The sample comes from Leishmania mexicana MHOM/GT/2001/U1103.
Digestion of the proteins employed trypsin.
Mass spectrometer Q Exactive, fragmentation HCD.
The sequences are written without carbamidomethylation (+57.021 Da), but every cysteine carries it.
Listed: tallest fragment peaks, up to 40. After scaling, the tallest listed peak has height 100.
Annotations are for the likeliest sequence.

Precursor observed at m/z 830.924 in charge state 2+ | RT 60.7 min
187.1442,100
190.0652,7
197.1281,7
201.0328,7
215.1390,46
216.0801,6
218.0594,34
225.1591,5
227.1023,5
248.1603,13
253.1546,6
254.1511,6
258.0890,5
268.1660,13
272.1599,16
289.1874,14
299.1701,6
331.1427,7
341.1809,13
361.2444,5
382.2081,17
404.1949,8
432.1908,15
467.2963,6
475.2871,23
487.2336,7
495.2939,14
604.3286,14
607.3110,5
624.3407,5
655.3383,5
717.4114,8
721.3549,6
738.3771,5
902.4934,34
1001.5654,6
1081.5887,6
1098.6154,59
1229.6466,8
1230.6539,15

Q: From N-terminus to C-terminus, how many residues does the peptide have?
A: Residue count: 15.

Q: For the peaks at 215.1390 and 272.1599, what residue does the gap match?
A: Subtraction gives 57.0209, which matches the residue mass of glycine (G) (57.0215).

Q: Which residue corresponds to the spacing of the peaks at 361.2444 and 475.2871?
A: A residue mass of 114.0429, that of asparagine (N), matches the observed gap of 114.0427.

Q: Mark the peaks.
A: a2 at 187.1442; GC-CO internal at 190.0652; b2-H2O at 197.1281; b2 at 215.1390; GC internal at 218.0594; y2 at 248.1603; b3-H2O at 254.1511; PVA internal at 268.1660; b3 at 272.1599; ANL internal at 299.1701; LGC internal at 331.1427; y3 at 361.2444; PVAN internal at 382.2081; a4 at 404.1949; b4 at 432.1908; y4 at 475.2871; PVANL internal at 495.2939; y5 at 604.3286; y6 at 717.4114; y8 at 902.4934; y9 at 1001.5654; y10-NH3 at 1081.5887; y10 at 1098.6154; y11 at 1229.6466

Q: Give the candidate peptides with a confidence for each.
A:
1. TLGCMPVANLENLTK | near certain

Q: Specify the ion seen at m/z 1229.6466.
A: The peak at m/z 1229.6466 comes from y11, that is, the last 11 residues (MPVANLENLTK), charge 1+.

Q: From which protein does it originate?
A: T-complex protein 1 subunit delta (LMXM_21_1090, E9AV93), residues 340 to 354.

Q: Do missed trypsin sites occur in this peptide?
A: None were missed.

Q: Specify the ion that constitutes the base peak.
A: The peak at m/z 187.1442 is the ion a2, which here means the first 2 residues (TL), charge 1+, minus CO.